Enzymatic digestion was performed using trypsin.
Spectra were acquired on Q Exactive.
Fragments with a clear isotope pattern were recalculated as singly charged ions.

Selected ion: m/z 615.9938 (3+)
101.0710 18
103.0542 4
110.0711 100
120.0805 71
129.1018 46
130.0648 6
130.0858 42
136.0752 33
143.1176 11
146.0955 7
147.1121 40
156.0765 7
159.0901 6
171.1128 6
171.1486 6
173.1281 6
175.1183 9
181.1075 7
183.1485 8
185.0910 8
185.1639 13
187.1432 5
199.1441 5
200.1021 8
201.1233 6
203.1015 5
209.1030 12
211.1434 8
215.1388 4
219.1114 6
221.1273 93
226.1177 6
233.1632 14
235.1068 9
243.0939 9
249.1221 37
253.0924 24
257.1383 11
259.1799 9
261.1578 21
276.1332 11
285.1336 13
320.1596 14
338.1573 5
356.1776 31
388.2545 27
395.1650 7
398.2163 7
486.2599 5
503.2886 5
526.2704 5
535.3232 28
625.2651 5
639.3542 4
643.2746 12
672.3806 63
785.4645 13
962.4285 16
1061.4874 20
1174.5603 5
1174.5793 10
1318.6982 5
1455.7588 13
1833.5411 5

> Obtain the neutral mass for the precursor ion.
1844.960 Da, the result of (m/z minus 1.00728) times 3.

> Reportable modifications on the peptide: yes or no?
No modification to report.

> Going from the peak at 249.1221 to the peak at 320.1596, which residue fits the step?
The peaks are 71.0375 apart, matching alanine (A) with residue mass 71.0371.

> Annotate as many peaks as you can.
147.1121  y1 +K
388.2545  y4 +AGL
535.3232  y5 +F
672.3806  y6 +H
785.4645  y7 +I
1318.6982  y12
1455.7588  y13 +H
249.1221  b2 +TF
320.1596  b3 +A
643.2746  b6 +AHD
962.4285  b9 +FTA
1061.4874  b10 +V
1174.5793  b11 +I
129.1018  y1-H2O
130.0858  y1-NH3
625.2651  b6-H2O
221.1273  a2
143.1176  int(AV-CO)
171.1128  int(AV)
181.1075  int(AH-CO)
209.1030  int(AH)
219.1114  int(FA)
253.0924  int(HD)
257.1383  int(HF-CO)
276.1332  int(FAG)
285.1336  int(HF)
395.1650  int(AAHD)
398.2163  int(IHF)
110.0711  immonium H
120.0805  immonium F

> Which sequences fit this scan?
- TFAAHDFTAVIHFAGLK - 99%

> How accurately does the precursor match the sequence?
The error is +1.2 ppm, given a calculated m/z of 615.9931.

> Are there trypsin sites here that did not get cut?
Zero.

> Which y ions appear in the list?
y1, y4, y5, y6, y7, y12 and y13.

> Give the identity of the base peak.
The peak at m/z 110.0711 comes from immonium H, that is, the immonium ion of histidine.